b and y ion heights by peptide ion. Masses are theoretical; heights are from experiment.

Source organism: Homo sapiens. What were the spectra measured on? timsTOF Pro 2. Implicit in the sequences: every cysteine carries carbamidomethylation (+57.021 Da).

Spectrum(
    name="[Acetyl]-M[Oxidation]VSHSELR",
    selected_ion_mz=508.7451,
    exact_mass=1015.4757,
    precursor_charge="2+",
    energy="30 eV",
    x=[728.369,641.337,827.437,288.203,504.278,600.245,376.154,417.246,289.122,729.287,513.213],
    y=[999,720,692,480,461,423,403,288,269,202,96],
    assignment=["y6","y5","y7","y2","y4","b5","b3","y3","b2","b6","b4"]
)

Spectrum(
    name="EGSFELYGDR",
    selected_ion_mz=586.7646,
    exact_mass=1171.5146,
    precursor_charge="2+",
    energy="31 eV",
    x=[623.315,510.231,752.357,274.103,347.167,550.214,290.146,1043.479,986.458,899.426,663.298,421.172],
    y=[999,901,668,483,396,288,250,233,201,190,163,125],
    assignment=["y5","y4","y6","b3","y3","b5","y2","y9","y8","y7","b6","b4"]
)

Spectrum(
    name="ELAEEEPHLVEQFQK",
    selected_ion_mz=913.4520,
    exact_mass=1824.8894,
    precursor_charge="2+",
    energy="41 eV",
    x=[679.341,314.171,701.299,550.298,1254.648,1048.495,275.171,572.256,778.409,443.214,422.240,1125.605,935.411,1147.563],
    y=[999,981,929,736,701,614,596,421,421,403,386,386,368,193],
    assignment=["y5","b3","b6","y4","y10","b9","y2","b5","y6","b4","y3","y9","b8","b10"]
)

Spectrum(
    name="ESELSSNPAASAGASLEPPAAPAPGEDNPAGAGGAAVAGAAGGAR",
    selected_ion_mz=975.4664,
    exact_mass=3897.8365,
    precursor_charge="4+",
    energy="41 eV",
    x=[528.781,360.199,641.337,729.400,1378.173,630.332,546.241,346.124,897.430,1149.565,493.262,502.273,559.295,1073.475,557.292,1214.086,1056.554,459.209,431.236,985.517,1113.576,800.437,871.474,981.475,747.316,844.368],
    y=[999,891,815,815,799,784,753,737,737,722,707,692,676,553,476,446,399,384,369,353,353,338,184,169,154,154],
    assignment=["y14^2","y4","y17^2","y9","y33^2","y8","b5","b3","y22^2","y28^2","y13^2","y6","y7","b11","y15^2","y29^2","y14","b4","y5","y13","y15","y10","y11","y24^2","b7","b8"]
)

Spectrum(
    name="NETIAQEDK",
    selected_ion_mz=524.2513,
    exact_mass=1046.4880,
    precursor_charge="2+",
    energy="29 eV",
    x=[590.278,262.140,804.410,458.225,244.093,391.182,345.140,519.241,703.362,529.262,933.452],
    y=[999,565,402,377,339,333,289,283,245,145,63],
    assignment=["y5","y2","y7","b4","b2","y3","b3","y4","y6","b5","y8"]
)

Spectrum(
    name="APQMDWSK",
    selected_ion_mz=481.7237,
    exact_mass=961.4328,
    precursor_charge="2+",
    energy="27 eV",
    x=[794.350,420.224,891.403,666.292,297.156,543.223,234.145,816.334,535.251,729.302],
    y=[999,896,700,608,598,566,546,391,350,103],
    assignment=["y6","y3","y7","y5","b3","b5","y2","b7","y4","b6"]
)

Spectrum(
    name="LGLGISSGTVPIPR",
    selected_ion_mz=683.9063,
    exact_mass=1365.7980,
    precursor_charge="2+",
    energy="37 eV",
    x=[341.218,482.309,913.510,284.197,581.377,1026.594,826.478,739.446,454.302,272.172,1083.616,628.366,685.388,1253.721,682.425],
    y=[999,999,780,704,704,571,552,438,390,380,266,257,257,209,95],
    assignment=["b4","y4","y9","b3","y5","y10","y8","y7","b5","y2","y11","b7","b8","y13","y6"]
)

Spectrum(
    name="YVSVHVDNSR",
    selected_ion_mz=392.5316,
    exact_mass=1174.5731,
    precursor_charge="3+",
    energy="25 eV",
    x=[364.178,590.289,506.762,376.194,413.712,457.228,491.221,913.449,457.722,914.437,727.348,826.417],
    y=[999,740,599,576,540,540,540,529,341,282,270,118],
    assignment=["y6^2","y5","y9^2","y3","y7^2","y8^2","y4","y8","b8^2","b8","y6","y7"]
)

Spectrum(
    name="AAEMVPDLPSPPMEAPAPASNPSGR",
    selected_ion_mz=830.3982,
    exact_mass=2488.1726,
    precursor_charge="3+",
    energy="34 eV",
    x=[783.372,856.427,577.283,739.856,831.899,477.244,502.233,416.225,393.199,1024.517,617.300,953.480,827.397,994.481,785.390],
    y=[999,922,860,830,799,707,707,569,538,492,415,369,338,338,307],
    assignment=["y16^2","y9","y12^2","y15^2","y17^2","y10^2","b5","y4","y8^2","y11","y6","y10","b8","y20^2","y8"]
)